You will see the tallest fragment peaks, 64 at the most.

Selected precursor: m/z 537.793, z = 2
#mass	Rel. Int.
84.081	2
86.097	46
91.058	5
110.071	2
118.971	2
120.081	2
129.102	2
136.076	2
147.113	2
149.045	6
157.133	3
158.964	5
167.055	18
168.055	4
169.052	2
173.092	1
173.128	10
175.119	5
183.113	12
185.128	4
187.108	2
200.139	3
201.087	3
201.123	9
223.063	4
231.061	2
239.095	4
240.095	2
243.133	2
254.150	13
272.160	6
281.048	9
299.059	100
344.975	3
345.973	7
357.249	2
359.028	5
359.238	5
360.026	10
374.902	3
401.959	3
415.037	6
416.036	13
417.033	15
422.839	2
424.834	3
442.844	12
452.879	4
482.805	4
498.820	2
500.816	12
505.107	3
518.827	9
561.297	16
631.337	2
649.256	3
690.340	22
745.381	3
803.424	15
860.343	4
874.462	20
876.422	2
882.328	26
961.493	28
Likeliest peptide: ISALESDLAR
Assignment confidence: 99%
Modifications: none; Calculated mass: 1073.5717 Da; Cleavages seen: 7 of 9; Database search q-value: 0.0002; Residues the ladder does not order: S6-D7, L8-A9
Fragment assignments: {"immonium L/I": 86.097, "a2": 173.128, "y1": 175.119, "b2-H2O": 183.113, "b2": 201.123, "b3-H2O": 254.150, "b3": 272.160, "y3": 359.238, "y5": 561.297, "y6": 690.340, "y7": 803.424, "y8": 874.462, "y9": 961.493}

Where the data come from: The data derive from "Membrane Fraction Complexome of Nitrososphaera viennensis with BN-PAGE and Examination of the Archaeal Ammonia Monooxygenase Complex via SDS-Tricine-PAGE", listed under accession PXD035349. Sampled organism(s): Nitrososphaera viennensis EN76. Recorded for this sample: strain: EN76; material: membrane fraction; medium: freshwater medium with ammonium chloride and pyruvate; setting: continuous bioreactor culture; extract: n-dodecyl-beta-D-maltoside solubilised membrane proteins, gel bands. Protease: trypsin. MS instrument: Q Exactive HF. Fragments with a clear isotope pattern were recalculated as singly charged ions.